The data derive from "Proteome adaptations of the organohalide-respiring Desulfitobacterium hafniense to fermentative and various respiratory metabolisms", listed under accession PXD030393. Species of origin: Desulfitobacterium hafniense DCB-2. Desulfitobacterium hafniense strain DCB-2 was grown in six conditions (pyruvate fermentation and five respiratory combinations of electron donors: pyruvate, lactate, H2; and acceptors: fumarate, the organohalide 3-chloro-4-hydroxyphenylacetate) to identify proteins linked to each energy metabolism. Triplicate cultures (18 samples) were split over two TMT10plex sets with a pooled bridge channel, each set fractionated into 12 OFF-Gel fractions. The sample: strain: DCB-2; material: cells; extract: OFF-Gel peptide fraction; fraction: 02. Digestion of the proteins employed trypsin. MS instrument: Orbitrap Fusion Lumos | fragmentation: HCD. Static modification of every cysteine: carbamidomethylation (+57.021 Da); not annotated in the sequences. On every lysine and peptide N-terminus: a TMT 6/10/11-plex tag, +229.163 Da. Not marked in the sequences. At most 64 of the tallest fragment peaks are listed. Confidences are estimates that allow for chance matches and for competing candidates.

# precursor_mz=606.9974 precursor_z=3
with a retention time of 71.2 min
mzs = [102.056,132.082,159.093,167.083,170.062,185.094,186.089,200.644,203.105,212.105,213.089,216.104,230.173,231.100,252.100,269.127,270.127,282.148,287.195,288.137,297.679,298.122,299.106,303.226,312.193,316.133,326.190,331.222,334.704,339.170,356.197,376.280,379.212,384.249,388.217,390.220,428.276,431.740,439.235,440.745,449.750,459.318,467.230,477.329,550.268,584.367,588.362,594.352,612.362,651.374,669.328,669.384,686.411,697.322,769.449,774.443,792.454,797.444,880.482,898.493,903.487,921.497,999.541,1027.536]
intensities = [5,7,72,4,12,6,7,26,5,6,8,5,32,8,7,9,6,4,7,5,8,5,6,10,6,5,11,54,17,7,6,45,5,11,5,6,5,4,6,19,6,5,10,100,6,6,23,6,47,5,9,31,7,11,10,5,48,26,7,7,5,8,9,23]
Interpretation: TPPSGQTEWETK - 99%
Intensity explained: 75%
Backbone bonds with an ion: 9 of 11
Organism: Desulfitobacterium hafniense
Neutral mass: 1817.970 Da
Residues whose order the peaks leave open: P3-S4, W9-E10
Annotated peaks: {"102.056": "imm. E", "159.093": "imm. W", "167.083": "internal-PS-H2O", "185.094": "internal-PS", "186.089": "internal-GQ", "203.105": "internal-TE-CO", "213.089": "internal-TE-H2O", "230.173": "cleaved tag", "231.100": "internal-TE", "282.148": "internal-PPS", "288.137": "internal-EW-CO", "298.122": "internal-EW-H2O", "303.226": "a1+", "316.133": "internal-EW", "331.222": "b1+", "339.170": "internal-PPSG", "376.280": "y1+", "388.217": "y4-NH3++", "428.276": "b2+", "459.318": "y2-H2O+", "467.230": "internal-PPSGQ", "477.329": "y2+", "584.367": "a4+", "588.362": "y3-H2O+", "594.352": "b4-H2O+", "612.362": "b4+", "651.374": "b5-H2O+", "669.384": "b5+", "769.449": "a6+", "774.443": "y4-H2O+", "792.454": "y4+", "797.444": "b6+", "880.482": "b7-H2O+", "898.493": "b7+", "903.487": "y5-H2O+", "921.497": "y5+", "999.541": "a8+", "1027.536": "b8+"}